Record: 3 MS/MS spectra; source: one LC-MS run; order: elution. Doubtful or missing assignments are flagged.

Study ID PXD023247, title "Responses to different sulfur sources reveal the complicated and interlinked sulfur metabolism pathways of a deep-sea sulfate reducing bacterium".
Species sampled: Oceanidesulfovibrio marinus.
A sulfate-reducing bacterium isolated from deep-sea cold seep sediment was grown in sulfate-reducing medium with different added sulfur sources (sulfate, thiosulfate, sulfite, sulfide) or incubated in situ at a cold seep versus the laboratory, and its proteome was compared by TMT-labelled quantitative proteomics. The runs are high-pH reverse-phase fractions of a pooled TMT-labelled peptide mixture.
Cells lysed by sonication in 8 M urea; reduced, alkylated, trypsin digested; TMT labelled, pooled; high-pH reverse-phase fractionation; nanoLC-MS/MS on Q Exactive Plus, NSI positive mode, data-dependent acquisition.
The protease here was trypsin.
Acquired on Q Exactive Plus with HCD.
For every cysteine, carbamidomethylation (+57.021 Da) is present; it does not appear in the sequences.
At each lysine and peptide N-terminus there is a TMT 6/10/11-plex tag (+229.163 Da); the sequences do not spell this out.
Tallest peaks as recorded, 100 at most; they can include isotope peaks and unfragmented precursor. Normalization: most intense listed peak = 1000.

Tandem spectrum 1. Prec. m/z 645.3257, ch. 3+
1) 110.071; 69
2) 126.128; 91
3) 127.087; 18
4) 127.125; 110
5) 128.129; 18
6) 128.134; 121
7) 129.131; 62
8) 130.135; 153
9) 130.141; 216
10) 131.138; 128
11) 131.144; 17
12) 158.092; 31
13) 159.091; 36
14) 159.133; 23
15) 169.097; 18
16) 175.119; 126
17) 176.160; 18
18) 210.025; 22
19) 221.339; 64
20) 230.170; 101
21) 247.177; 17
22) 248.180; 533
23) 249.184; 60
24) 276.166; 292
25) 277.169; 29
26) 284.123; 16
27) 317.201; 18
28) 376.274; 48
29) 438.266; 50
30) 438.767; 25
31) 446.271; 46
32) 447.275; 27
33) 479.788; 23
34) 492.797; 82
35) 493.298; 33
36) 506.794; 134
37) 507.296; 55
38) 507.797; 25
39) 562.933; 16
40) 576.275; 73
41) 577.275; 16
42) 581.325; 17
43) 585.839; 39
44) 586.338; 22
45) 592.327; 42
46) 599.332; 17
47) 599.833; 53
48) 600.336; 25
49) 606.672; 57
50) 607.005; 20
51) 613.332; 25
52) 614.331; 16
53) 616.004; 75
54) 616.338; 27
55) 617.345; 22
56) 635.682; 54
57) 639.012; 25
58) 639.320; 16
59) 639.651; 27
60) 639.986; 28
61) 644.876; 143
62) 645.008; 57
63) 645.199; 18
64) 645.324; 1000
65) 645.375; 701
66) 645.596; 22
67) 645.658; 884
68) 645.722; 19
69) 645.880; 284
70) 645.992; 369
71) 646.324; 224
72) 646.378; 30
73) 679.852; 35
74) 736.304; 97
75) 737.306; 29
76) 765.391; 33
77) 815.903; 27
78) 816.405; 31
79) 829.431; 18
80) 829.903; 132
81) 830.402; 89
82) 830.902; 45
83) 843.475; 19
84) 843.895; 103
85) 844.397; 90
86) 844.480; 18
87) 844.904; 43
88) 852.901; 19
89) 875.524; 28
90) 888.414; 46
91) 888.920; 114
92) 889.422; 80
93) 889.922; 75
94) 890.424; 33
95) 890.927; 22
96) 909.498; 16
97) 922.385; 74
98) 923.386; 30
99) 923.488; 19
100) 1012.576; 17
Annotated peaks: -
First choice: none found

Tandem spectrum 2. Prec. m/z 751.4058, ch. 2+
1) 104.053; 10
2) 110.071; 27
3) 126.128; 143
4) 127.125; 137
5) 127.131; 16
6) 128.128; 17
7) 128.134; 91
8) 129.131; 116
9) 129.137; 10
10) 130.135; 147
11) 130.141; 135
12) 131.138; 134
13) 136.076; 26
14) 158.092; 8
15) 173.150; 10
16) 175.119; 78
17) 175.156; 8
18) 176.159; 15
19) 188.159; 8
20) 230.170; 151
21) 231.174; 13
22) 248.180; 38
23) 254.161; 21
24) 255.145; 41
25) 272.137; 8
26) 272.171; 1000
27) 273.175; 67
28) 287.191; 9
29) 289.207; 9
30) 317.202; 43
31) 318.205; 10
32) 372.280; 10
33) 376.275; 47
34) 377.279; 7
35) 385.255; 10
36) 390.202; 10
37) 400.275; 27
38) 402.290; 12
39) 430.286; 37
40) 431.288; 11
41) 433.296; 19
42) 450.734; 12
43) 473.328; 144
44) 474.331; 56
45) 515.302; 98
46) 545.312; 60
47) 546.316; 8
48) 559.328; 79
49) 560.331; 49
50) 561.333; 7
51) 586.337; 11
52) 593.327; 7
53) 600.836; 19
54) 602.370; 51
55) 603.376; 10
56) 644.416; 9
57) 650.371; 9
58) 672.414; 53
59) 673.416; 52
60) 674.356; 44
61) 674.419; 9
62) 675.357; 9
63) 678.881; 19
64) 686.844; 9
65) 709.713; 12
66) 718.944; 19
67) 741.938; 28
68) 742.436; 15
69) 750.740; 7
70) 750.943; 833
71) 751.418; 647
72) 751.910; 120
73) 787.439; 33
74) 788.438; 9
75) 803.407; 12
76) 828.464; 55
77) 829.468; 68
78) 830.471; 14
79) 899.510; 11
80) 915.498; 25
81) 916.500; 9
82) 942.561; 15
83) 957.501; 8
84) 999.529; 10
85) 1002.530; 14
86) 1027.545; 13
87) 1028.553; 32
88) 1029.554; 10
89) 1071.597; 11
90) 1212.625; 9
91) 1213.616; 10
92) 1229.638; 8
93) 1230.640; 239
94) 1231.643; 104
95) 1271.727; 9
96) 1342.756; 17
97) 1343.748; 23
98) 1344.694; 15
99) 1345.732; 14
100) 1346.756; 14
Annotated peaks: {"175.119": "y1", "272.171": "y2", "828.464": "y7", "957.501": "y8", "317.202": "b1", "430.286": "b2", "545.312": "b3", "674.356": "b4", "787.439": "b5", "915.498": "b6", "1002.530": "b7", "1230.640": "b9", "158.092": "y1-17", "254.161": "y2-18", "255.145": "y2-17", "1212.625": "b9-18", "1213.616": "b9-17", "289.207": "a1", "402.290": "a2", "230.170": "intact tag", "126.128": "reporter ion", "127.125": "reporter ion", "127.131": "reporter ion", "128.128": "reporter ion", "128.134": "reporter ion", "129.131": "reporter ion", "129.137": "reporter ion", "130.135": "reporter ion", "130.141": "reporter ion", "131.138": "reporter ion", "231.174": "intact tag+i", "273.175": "y2+i", "318.205": "b1+i", "431.288": "b2+i", "546.316": "b3+i", "675.357": "b4+i", "788.438": "b5+i", "916.500": "b6+i", "1231.643": "b9+i"}
First choice: SLDEIQSLDPR 0.98
Likely also present: SIELPEEPK, charge 2, m/z 750.44; its peaks: y1 376.275, y2 473.328, b3 559.328, y3 602.370, b4 672.414, b7 1027.545

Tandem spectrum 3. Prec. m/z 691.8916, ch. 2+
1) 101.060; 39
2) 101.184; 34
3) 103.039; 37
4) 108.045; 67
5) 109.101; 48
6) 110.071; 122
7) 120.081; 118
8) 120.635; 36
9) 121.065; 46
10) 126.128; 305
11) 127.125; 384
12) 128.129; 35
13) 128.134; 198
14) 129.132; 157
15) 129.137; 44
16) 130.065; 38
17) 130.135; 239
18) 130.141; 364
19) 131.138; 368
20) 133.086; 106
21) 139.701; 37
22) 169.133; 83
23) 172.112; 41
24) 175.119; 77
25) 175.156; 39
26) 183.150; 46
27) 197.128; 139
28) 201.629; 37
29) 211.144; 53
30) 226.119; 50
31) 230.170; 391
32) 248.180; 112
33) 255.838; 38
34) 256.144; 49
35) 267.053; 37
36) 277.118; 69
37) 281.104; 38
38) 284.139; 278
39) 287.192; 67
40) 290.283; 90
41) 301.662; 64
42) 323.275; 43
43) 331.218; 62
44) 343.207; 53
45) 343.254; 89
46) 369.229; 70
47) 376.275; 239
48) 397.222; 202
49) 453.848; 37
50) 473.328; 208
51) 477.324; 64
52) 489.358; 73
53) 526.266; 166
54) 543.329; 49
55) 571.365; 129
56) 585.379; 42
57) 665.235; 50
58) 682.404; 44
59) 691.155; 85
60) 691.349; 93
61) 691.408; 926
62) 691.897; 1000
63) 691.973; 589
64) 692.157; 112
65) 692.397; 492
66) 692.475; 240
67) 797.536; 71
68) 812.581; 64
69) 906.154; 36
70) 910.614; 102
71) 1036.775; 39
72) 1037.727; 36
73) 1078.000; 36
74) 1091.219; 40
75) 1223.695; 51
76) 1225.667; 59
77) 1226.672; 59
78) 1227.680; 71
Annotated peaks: -
First choice: unidentified